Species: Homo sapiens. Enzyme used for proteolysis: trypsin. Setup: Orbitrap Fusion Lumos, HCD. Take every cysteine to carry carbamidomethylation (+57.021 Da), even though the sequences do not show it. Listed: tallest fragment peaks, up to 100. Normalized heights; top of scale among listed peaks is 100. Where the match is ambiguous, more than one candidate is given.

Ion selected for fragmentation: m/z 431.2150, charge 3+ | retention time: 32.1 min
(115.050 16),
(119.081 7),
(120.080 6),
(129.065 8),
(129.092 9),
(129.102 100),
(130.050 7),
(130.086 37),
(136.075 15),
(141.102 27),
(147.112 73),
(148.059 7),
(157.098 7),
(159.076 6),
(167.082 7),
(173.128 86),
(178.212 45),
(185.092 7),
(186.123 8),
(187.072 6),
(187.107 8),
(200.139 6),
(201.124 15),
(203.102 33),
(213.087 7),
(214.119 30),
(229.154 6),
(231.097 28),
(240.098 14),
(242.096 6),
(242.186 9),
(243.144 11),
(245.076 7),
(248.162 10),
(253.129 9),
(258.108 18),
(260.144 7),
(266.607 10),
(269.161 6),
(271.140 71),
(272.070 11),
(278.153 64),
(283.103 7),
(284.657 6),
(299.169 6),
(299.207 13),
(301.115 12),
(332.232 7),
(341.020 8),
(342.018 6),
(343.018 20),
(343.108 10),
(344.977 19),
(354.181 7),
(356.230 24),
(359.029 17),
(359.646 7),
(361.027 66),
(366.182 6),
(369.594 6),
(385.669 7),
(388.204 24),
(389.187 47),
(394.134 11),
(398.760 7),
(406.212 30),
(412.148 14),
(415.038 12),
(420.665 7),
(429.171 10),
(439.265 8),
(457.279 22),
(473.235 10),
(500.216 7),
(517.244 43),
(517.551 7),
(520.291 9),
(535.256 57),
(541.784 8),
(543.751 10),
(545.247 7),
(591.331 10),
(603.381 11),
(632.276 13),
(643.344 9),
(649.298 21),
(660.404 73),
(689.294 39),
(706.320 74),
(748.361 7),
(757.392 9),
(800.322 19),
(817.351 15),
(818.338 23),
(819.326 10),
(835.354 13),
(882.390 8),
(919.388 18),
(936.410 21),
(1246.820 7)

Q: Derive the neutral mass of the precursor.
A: By the relation M = (m/z − 1.00728) × 3, M is 1290.623 Da.

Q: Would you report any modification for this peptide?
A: Yes, namely a diglycine remnant of ubiquitin on K2.

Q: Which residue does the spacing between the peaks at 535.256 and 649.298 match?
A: The spacing comes out at 114.042. That corresponds to asparagine (N), residue mass 114.043.

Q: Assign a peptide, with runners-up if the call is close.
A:
- LK(gg)TEGNEQMK [99%]

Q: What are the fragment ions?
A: 129.102 = y1-H2O+; 706.320 = y6+; 147.112 = y1+; 278.153 = y2+; 535.256 = y4+; 389.187 = y3-NH3+; 517.244 = y4-H2O+; 689.294 = y6-NH3+; 130.086 = y1-NH3+; 406.212 = y3+; 356.230 = b2+; 388.204 = y3-H2O+; 818.338 = y7-NH3+; 457.279 = b3+; 936.410 = y8+; 649.298 = y5+; 919.388 = y8-NH3+; 817.351 = y7-H2O+; 632.276 = y5-NH3+; 301.115 = internal EGN; 473.235 = internal K(gg)TE; 429.171 = internal GNEQ; 643.344 = b5+; 757.392 = b6+; 439.265 = b3-H2O+; 283.103 = internal EGN-H2O; 260.144 = y2-H2O+; 284.657 = b4-H2O++

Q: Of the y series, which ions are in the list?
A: y1, y2, y3, y4, y5, y6 and y8.

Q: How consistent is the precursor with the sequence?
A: The calculated m/z is 431.2152, so the error is -0.5 ppm.

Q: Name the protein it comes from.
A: Small glutamine-rich tetratricopeptide repeat-containing protein alpha (SGTA, O43765), residues 94 to 103.